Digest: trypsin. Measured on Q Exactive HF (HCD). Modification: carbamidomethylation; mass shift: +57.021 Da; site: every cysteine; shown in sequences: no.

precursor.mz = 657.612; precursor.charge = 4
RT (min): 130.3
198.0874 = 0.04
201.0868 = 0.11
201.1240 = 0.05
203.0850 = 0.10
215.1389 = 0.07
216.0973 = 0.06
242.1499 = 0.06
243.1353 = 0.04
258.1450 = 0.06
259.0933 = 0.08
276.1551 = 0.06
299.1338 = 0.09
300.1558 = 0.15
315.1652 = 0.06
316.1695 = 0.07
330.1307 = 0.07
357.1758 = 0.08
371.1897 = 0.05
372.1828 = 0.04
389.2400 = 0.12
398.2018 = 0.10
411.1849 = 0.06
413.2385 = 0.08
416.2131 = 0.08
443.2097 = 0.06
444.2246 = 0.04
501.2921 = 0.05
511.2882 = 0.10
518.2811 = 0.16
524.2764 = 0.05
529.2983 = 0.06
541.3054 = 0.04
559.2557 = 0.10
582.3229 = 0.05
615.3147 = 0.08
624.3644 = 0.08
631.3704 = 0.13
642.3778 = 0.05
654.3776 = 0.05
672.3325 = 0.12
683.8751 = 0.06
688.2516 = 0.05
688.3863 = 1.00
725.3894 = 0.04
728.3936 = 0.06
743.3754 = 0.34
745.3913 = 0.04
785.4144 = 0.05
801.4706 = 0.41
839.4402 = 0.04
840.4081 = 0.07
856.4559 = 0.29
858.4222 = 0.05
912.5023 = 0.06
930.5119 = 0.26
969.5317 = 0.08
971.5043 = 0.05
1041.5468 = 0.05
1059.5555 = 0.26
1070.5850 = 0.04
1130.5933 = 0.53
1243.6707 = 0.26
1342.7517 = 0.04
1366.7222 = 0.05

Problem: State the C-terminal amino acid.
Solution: Lysine, written K.

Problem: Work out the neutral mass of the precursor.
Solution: Using (m/z − 1.00728) × 4, the mass is 2626.419 Da.

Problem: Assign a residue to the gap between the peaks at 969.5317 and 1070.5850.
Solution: The spacing comes out at 101.0533. That corresponds to threonine (T), residue mass 101.0477.

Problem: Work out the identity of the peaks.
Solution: y(2) at 276.1551 | y(3) at 389.2400 | y(4) at 518.2811 | y(5) at 631.3704 | y(6) at 688.3863 | y(7) at 801.4706 | y(8) at 930.5119 | y(9) at 1059.5555 | y(10) at 1130.5933 | y(11) at 1243.6707 | y(12) at 1342.7517 | b(2) at 203.0850 | b(3) at 316.1695 | b(4) at 444.2246 | b(5) at 559.2557 | b(6) at 672.3325 | b(7) at 743.3754 | b(8) at 856.4559 | b(9) at 969.5317 | b(10) at 1070.5850 | y(2)-H2O at 258.1450 | y(8)-H2O at 912.5023 | y(9)-H2O at 1041.5468 | b(8)-NH3 at 839.4402 | b(14)-H2O at 1366.7222 | TGG-H2O internal at 198.0874 | AE internal at 201.0868 | TV internal at 201.1240 | LT internal at 215.1389 | TGG internal at 216.0973 | LQ internal at 242.1499 | EI internal at 243.1353 | EE internal at 259.0933 | DIA internal at 300.1558 | GGTV internal at 315.1652 | AEE internal at 330.1307 | LQD internal at 357.1758 | DIAI internal at 413.2385 | IAEE internal at 443.2097

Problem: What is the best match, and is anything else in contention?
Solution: AMLQDIAILTGGTVIAEEIGLELEK [very strong, 99%]

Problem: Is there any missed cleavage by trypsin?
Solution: No missed sites.

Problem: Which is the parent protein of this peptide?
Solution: Chaperonin GroEL (groL, A0A2T3H517, Shewanella algae), residues 287 to 311.

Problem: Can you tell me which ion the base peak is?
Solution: The peak at m/z 688.3863 comes from y(6), that is, the last 6 residues (GLELEK), charge 1+.

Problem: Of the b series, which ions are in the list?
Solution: b2, b3, b4, b5, b6, b7, b8, b9 and b10.